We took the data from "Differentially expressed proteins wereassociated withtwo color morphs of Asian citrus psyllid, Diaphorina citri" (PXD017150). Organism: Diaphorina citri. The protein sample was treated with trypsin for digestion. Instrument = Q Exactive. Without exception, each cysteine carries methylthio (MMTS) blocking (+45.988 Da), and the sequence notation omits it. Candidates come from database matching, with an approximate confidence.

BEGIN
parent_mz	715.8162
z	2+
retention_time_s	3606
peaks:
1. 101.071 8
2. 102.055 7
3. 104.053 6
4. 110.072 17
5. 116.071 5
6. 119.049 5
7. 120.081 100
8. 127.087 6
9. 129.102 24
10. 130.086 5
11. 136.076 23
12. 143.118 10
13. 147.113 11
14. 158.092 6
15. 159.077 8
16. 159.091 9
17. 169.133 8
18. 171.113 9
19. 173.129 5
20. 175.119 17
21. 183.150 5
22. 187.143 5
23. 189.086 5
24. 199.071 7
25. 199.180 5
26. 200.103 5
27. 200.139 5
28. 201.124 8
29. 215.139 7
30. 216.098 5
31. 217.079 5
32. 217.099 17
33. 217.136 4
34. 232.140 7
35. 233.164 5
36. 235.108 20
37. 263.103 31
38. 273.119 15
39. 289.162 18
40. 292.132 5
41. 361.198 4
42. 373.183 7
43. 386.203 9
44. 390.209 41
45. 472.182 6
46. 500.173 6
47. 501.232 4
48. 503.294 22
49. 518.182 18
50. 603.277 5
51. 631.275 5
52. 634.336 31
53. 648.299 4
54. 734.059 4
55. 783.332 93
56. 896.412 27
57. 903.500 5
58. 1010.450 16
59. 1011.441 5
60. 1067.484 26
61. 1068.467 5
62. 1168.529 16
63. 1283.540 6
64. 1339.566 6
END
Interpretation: FDTGNLCMITGGR
Estimated confidence: 99%
Next best: none in contention
Formula: C58H95N17O19S3
Mass error: +1.8 ppm
Cleavages seen: 12 of 12
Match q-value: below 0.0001
Protein: Ribosomal protein S4-like protein (Q0PWV8)
Protein positions: 16-28
Neutral mass: 1429.618 Da
Residues the ladder does not order: none
Assigned peaks:
175.119 y1
232.140 y2
289.162 y3
390.209 y4
503.294 y5
634.336 y6
783.332 y7
896.412 y8
1010.450 y9
1067.484 y10
1168.529 y11
1283.540 y12
263.103 b2
648.299 b6
158.092 y1-17
373.183 y4-17
518.182 b5-17
631.275 b6-17
235.108 a2
159.077 internal TG
187.143 internal IT-28
215.139 internal IT
216.098 internal TGG
273.119 internal TGN
386.203 internal TGNL
104.053 immonium M
120.081 immonium F